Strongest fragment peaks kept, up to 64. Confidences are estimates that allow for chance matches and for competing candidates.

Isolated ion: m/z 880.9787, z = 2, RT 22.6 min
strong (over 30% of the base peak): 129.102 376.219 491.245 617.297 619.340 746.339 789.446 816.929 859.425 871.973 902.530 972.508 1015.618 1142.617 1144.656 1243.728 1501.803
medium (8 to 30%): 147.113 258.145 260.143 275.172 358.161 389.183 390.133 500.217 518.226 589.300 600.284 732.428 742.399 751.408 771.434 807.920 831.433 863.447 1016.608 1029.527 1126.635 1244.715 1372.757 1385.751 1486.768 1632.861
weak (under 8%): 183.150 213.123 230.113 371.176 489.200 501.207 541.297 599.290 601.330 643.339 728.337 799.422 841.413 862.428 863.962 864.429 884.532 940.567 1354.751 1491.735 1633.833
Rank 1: KMEEVEIIGIKDTQK
Certainty: 0.99
Theoretical neutral mass: 1759.9390 Da; Precursor mass error: +2.2 ppm; Bonds covered: 14 of 14; Organism: Akkermansia muciniphila
Ions assigned: [(147.113, "y_1 +K"), (275.172, "y_2 +Q"), (376.219, "y_3 +T"), (491.245, "y_4 +D"), (619.340, "y_5 +K"), (732.428, "y_6 +I"), (789.446, "y_7 +G"), (902.530, "y_8 +I"), (1015.618, "y_9 +I"), (1144.656, "y_10 +E"), (1243.728, "y_11 +V"), (1372.757, "y_12 +E"), (1501.803, "y_13 +E"), (751.408, "y_13^2"), (1632.861, "y_14 +M"), (816.929, "y_14^2"), (260.143, "b_2 +KM"), (389.183, "b_3 +E"), (518.226, "b_4 +E"), (617.297, "b_5 +V"), (746.339, "b_6 +E"), (859.425, "b_7 +I"), (972.508, "b_8 +I"), (1029.527, "b_9 +G"), (1142.617, "b_10 +I"), (1385.751, "b_12 +KD"), (1486.768, "b_13 +T"), (807.920, "b_14^2 +Q"), (129.102, "y_1-18"), (258.145, "y_2-17"), (601.330, "y_5-18"), (771.434, "y_7-18"), (1126.635, "y_10-18"), (1354.751, "y_12-18"), (742.399, "y_13-18^2"), (371.176, "b_3-18"), (500.217, "b_4-18"), (501.207, "b_4-17"), (599.290, "b_5-18"), (728.337, "b_6-18"), (841.413, "b_7-18"), (589.300, "a_5"), (831.433, "a_7"), (871.973, "p-18^2"), (230.113, "TQ internal"), (358.161, "EEV internal"), (390.133, "MEE internal"), (489.200, "MEEV internal")]

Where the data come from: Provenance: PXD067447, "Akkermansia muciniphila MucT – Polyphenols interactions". organism=Akkermansia muciniphila ATCC BAA-835. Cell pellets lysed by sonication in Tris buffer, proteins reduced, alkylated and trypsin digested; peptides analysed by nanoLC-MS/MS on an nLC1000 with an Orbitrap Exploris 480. Experimental condition: strain: MucT (ATCC BAA-835); material: cells; medium: basal medium; treatment: vehicle control; time: 12 h. Enzymatic digestion was performed using trypsin. Tandem mass spectra were obtained on Orbitrap Exploris 480 by means of HCD fragmentation.